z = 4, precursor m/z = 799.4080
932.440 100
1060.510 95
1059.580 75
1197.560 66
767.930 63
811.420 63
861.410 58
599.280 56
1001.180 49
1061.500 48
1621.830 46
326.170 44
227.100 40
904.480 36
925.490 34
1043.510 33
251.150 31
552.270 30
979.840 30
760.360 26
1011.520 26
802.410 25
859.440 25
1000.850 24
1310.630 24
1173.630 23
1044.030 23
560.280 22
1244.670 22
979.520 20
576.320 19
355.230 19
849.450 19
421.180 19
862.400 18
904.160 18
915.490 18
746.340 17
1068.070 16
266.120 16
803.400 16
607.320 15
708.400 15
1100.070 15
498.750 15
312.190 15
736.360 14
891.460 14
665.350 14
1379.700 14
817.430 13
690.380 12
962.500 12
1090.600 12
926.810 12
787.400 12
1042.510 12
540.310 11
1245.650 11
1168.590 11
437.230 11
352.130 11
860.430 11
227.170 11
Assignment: GHPEPLDLHLGM[Oxidation]FLPTLLHQATAEQQER (99%)
Mods: oxidation on M12
Calculated monoisotopic mass: 3193.5979 Da
Mass error: +1.6 ppm
Cleavages seen: 14 of 27
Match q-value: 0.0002
Observed mass: 3193.603 Da
Order not shown by the fragments: G1-H2, P3-E4, P5-D7, G11-L14, P15-L17, A23-E24, Q25-R28
Matched peaks: 251.15 is int LH, 312.19 is int LPT, 326.17 is int PLD, 421.18 is b4, 498.75 is b9++, 552.27 is int PEPLD, 560.28 is y4, 599.28 is y10++, 665.35 is int PEPLDL, 746.34 is b7, 760.36 is y6, 787.40 is b14++, 802.41 is y14-H2O++, 811.42 is y14++, 859.44 is b8, 861.41 is y7, 925.49 is y24+++, 932.44 is y8, 1000.85 is y26+++, 1001.18 is y26+++ isotope, 1011.52 is y18-CH4SO++, 1042.51 is y9-H2O, 1043.51 is y18++, 1060.51 is y9, 1068.07 is b19++, 1100.07 is y19++, 1168.59 is y20++, 1197.56 is y10, 1310.63 is y11, 1621.83 is y14

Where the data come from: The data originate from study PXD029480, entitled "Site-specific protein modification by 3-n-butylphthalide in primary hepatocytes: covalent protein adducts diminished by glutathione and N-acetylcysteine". This one is from Rattus norvegicus. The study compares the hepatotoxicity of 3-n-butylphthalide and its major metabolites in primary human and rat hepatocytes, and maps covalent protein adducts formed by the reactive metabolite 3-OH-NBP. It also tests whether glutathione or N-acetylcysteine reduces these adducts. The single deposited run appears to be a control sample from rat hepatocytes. Digested with trypsin. The peptides were measured on Q Exactive HF-X.